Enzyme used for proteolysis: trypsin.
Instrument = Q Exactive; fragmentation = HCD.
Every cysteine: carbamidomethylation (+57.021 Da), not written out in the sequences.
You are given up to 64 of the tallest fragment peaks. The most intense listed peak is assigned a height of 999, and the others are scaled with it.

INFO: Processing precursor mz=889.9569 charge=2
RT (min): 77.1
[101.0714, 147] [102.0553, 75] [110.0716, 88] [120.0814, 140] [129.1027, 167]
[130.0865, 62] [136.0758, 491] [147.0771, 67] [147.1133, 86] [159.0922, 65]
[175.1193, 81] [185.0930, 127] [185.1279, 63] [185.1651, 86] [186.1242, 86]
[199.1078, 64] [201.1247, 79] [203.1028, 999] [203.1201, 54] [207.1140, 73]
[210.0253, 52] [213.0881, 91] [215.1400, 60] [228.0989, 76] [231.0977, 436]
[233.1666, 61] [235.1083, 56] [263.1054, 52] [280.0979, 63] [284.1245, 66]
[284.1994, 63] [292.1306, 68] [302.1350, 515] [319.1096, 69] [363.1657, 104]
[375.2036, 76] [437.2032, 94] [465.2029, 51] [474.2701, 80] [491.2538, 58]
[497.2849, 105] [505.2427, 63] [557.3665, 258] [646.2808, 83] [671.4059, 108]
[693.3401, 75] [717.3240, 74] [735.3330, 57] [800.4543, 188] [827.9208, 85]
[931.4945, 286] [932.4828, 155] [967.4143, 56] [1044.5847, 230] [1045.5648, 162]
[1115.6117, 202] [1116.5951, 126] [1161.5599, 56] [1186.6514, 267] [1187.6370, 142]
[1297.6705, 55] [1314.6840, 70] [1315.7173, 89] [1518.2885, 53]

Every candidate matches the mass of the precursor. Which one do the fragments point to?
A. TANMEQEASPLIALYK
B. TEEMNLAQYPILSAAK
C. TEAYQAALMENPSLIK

TEAYQAALMENPSLIK, listed as C. Ion matches (b and y): 1 for A, 2 for B and 12 for C.

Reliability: high, 99%
Annotation:
mz,ion
101.07,immonium Q
102.06,immonium E
129.10,y1-H2O
130.09,y1-NH3
136.08,immonium Y
147.11,y1
185.09,PS internal
185.13,AL internal
201.12,SL internal
203.10,a2
207.11,AY-CO internal
213.09,b2-H2O
231.10,b2
235.11,AY internal
284.12,b3-H2O
292.13,YQ internal
302.14,b3
363.17,AYQ internal
437.20,a4
465.20,b4
557.37,y5
646.28,b6-H2O
671.41,y6
717.32,b7-H2O
735.33,b7
800.45,y7
931.49,y8
1044.58,y9
1115.61,y10
1186.65,y11
1297.67,y12-NH3